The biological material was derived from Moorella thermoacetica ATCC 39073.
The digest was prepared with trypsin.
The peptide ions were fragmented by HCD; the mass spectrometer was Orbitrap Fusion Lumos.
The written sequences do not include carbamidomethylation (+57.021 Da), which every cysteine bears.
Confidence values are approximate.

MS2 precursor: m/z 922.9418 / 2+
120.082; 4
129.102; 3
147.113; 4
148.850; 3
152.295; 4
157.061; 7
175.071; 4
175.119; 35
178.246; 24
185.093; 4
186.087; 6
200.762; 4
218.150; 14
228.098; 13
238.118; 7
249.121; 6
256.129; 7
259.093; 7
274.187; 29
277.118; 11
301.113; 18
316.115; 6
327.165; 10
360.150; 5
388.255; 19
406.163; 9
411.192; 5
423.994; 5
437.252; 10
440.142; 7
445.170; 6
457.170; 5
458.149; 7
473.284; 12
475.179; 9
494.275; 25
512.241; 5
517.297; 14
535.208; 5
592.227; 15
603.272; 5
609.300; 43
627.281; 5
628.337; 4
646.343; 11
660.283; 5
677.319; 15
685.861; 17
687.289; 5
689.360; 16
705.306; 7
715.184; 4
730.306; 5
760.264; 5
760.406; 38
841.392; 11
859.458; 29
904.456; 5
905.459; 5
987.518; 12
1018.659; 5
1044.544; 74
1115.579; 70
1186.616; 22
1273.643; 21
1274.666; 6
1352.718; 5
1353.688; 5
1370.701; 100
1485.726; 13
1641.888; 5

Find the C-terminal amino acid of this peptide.
Arginine (R).

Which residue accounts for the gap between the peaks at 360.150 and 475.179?
The interval measures 115.029 and matches aspartate (D), residue mass 115.027.

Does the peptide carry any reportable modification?
No.

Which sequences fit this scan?
SSANDPSAAGQVASEQAVR
Reliability: 99%
Also possible: -

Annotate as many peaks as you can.
y1+ (175.119) | y2+ (274.187) | y4+ (473.284) | y6+ (689.360) | y7+ (760.406) | y8+ (859.458) | y9+ (987.518) | y10+ (1044.544) | y11+ (1115.579) | y12+ (1186.616) | y13+ (1273.643) | y14+ (1370.701) | y14++ (685.861) | y15+ (1485.726) | b2+ (175.071) | b4+ (360.150) | b5+ (475.179) | b8+ (730.306) | y14-NH3+ (1353.688) | b2-H2O+ (157.061) | b3-H2O+ (228.098) | b5-H2O+ (457.170) | b5-NH3+ (458.149) | internal PS (185.093) | internal AN (186.087) | internal PSA-H2O (238.118) | internal PSA (256.129) | internal AND (301.113) | internal PSAA (327.165)

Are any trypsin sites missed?
No missed cleavages.